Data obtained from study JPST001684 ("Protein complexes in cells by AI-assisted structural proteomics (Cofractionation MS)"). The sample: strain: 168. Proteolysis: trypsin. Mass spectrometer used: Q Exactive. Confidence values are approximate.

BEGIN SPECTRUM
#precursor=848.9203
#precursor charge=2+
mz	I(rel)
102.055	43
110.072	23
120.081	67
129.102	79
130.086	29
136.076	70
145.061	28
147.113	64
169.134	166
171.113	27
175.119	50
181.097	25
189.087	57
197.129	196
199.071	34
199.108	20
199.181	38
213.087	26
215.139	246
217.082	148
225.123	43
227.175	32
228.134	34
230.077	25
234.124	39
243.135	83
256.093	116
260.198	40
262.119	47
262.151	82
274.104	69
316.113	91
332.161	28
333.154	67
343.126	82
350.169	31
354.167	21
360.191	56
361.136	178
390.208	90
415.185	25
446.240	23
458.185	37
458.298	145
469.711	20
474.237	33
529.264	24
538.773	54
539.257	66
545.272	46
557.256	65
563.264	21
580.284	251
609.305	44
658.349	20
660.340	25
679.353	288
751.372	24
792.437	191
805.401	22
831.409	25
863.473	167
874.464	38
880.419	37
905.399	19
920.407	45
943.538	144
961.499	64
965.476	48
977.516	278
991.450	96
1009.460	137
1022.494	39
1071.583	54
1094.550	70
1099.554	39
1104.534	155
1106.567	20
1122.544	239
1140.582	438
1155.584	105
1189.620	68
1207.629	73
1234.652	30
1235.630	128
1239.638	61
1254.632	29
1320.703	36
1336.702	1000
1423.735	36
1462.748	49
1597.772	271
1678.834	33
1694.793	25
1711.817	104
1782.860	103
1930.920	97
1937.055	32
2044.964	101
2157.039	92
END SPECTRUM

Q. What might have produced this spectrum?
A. DTGSPVYNAIVW(+3.99)QSR
P(correct): 90%

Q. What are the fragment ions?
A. imm(Y) (136.076), int. GS (145.061), int. PV-28 (169.134), y_1 (175.119), a_2 (189.087), int. PV (197.129), b_2-18 (199.071), b_2 (217.082), b_3-18 (256.093), y_2 (262.151), b_3 (274.104), b_4-18 (343.126), int. PVY (360.191), b_4 (361.136), y_3 (390.208), b_5 (458.185), int. PVYN (474.237), a_6 (529.264), int. PVYNA (545.272), b_6 (557.256), y_4 (580.284), y_11-17(2+) (660.340), y_5 (679.353), y_6 (792.437), y_7 (863.473), b_9 (905.399), y_8 (977.516), y_9 (1140.582), y_10 (1239.638), y_11 (1336.702), y_12 (1423.735), y_13-18 (1462.748)